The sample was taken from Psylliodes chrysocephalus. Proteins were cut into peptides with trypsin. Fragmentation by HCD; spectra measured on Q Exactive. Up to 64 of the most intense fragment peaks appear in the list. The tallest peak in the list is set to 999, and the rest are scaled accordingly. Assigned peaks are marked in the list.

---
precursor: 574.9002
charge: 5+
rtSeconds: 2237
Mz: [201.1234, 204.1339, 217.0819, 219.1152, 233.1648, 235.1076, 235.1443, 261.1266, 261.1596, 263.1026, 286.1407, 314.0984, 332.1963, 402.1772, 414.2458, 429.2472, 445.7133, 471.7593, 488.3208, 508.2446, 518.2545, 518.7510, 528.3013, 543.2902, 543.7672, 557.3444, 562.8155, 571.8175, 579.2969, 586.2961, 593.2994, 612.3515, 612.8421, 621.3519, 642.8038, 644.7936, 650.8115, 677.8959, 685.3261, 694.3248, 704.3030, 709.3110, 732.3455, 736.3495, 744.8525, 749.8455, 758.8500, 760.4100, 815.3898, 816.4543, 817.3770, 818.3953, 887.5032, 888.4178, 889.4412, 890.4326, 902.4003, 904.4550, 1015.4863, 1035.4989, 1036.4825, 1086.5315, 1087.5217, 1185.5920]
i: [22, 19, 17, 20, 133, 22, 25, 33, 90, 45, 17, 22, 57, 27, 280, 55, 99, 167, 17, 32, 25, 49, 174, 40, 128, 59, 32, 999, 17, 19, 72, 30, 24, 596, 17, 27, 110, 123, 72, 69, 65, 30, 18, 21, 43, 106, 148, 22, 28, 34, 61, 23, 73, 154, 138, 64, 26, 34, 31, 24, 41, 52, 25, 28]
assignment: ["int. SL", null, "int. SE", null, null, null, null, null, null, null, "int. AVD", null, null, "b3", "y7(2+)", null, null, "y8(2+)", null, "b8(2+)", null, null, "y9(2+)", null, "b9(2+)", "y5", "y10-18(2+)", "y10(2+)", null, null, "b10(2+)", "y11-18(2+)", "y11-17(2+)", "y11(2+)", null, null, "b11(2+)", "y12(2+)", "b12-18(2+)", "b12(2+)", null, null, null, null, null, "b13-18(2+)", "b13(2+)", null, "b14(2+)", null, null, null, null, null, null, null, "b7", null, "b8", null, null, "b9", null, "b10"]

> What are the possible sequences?
YTHNKEELAVDSEIVSLDNRPVVSR
Confidence: 99%
Close rivals: none

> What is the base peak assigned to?
m/z 571.8175 is due to y10(2+), that is, the last 10 residues (SLDNRPVVSR), charge 2+.